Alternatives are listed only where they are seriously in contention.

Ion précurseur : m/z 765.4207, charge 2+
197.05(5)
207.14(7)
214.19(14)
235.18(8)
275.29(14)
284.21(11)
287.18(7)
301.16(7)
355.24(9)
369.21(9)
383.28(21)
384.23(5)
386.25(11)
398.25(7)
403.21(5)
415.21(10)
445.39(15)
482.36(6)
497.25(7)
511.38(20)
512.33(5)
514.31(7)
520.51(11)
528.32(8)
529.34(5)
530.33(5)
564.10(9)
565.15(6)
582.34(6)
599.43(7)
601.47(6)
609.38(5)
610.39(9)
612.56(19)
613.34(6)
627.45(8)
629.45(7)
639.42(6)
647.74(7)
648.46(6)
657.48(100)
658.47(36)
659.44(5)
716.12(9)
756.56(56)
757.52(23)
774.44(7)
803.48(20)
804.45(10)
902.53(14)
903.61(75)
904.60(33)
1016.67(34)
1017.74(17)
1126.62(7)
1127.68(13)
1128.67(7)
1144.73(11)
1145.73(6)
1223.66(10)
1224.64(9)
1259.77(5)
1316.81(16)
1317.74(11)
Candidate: VNGDQLFVPDAVKK
Match probability: 0.99
Runners-up: none close
Modifications: none; Molecular formula: C69H112N18O21; Precursor mass error: +1.2 ppm; Intensity explained: 57%; Cleavages seen: 10 of 13; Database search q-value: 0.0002; Precursor neutral mass: 1528.827 Da; Order not shown by the fragments: P9-D10, A11-V12
Annotation: [(197.05, "b(2)-NH3"), (214.19, "b(2)"), (275.29, "y(2)"), (369.21, "b(4)-NH3"), (386.25, "b(4)"), (445.39, "y(4)"), (497.25, "b(5)-NH3"), (514.31, "b(5)"), (564.10, "y(10)-H2O^2"), (599.43, "a(6)"), (609.38, "b(6)-H2O"), (610.39, "b(6)-NH3"), (627.45, "b(6)"), (639.42, "y(6)-H2O"), (657.48, "y(6)"), (658.47, "y(6)+i"), (716.12, "y(13)^2"), (774.44, "b(7)"), (903.61, "y(8)"), (904.60, "y(8)+i"), (1016.67, "y(9)"), (1017.74, "y(9)+i"), (1127.68, "y(10)-NH3"), (1144.73, "y(10)"), (1145.73, "y(10)+i"), (1259.77, "y(11)"), (1316.81, "y(12)"), (1317.74, "y(12)+i")]

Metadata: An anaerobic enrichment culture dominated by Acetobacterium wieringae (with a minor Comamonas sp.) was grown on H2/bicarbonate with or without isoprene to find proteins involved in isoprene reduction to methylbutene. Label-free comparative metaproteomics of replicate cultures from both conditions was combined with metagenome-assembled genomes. Recorded for this sample: organism: enrichment culture (Acetobacterium wieringae and Comamonas sp.); material: cells; medium: H2/bicarbonate minimal medium; treatment: isoprene; time: 10 days. Proteins were subjected to digestion with trypsin. Acquisition details: instrument Orbitrap Fusion Lumos, fragmentation HCD. MS2 resolution: low (0.5 m/z tolerance).